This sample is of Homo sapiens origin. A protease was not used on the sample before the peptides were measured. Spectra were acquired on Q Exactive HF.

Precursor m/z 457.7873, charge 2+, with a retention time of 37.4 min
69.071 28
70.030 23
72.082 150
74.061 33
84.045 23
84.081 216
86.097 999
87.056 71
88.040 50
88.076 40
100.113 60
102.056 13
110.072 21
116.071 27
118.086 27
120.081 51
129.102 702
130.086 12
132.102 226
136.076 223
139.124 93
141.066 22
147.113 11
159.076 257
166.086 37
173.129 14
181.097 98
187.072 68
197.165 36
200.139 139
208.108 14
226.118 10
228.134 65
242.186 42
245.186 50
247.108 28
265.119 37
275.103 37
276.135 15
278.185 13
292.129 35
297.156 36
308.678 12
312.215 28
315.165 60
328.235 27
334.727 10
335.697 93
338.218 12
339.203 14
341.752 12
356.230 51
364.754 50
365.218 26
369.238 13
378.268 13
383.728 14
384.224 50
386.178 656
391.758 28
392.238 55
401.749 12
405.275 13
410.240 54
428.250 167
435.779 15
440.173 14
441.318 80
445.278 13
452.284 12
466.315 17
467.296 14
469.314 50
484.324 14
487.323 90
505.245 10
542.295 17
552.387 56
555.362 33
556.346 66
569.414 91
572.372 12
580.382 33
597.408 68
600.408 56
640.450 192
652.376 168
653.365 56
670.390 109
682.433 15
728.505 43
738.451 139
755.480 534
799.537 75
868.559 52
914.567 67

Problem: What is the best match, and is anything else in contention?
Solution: DAKIKNII (99%)

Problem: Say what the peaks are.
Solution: 132.102 is y1 | 245.186 is y2 | 487.323 is y4 | 600.408 is y5 | 728.505 is y6 | 364.754 is y6 2+ | 799.537 is y7 | 187.072 is b2 | 315.165 is b3 | 428.250 is b4 | 556.346 is b5 | 670.390 is b6 | 335.697 is b6 2+ | 392.238 is b7 2+ | 469.314 is y4-H2O | 391.758 is y7-NH3 2+ | 297.156 is b3-H2O | 410.240 is b4-H2O | 652.376 is b6-H2O | 653.365 is b6-NH3 | 383.728 is b7-NH3 2+ | 88.040 is a1 | 159.076 is a2 | 914.567 is precursor | 356.230 is internal-IKN | 441.318 is internal-AKIK | 484.324 is internal-KIKN | 84.081 is imm(K-NH3) | 86.097 is imm(L/I) | 87.056 is imm(N)